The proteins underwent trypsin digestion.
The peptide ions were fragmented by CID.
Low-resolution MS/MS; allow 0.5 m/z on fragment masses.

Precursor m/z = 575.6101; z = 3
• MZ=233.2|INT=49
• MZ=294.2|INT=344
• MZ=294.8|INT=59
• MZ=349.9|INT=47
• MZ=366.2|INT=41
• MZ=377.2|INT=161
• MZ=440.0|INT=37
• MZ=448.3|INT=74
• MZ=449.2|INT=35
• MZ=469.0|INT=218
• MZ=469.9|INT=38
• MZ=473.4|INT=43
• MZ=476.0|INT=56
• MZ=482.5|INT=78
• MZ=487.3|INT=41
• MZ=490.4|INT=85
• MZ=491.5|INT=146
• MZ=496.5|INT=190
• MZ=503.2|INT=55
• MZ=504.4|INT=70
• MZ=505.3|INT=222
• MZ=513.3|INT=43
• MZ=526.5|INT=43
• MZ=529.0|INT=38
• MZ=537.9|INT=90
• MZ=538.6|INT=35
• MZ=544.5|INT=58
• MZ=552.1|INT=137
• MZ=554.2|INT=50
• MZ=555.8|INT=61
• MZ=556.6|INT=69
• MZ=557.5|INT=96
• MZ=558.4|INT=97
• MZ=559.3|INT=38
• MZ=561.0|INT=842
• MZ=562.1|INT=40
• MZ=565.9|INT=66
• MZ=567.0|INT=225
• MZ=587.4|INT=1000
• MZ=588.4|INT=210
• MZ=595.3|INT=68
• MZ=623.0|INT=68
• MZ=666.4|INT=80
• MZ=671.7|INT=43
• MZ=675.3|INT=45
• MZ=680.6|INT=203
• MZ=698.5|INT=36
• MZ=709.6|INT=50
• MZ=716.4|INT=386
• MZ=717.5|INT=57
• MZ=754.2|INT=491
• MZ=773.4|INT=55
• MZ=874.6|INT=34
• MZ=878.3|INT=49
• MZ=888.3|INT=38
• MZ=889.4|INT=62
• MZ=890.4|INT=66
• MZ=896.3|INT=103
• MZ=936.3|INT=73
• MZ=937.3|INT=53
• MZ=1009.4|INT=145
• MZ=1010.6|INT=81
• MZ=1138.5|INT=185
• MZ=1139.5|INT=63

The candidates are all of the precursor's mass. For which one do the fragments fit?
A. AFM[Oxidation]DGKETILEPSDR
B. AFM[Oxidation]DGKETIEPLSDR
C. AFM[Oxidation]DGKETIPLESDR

Candidate B: AFM[Oxidation]DGKETIEPLSDR.

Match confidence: 99%
Peaks accounted for:
mz,ion
587.4,y5
561.0,b10-H2O^2+
754.2,y13^2+
716.4,y6
294.2,y5^2+
505.3,b9^2+
588.4,y5 13C
680.6,y12^2+
496.5,b9-H2O^2+
1138.5,b10
377.2,y3
1009.4,b9
552.1,y14^3+
896.3,b8
490.4,y4
1010.6,b9 13C
623.0,y11^2+
1139.5,b10 13C
717.5,y6 13C
366.2,b3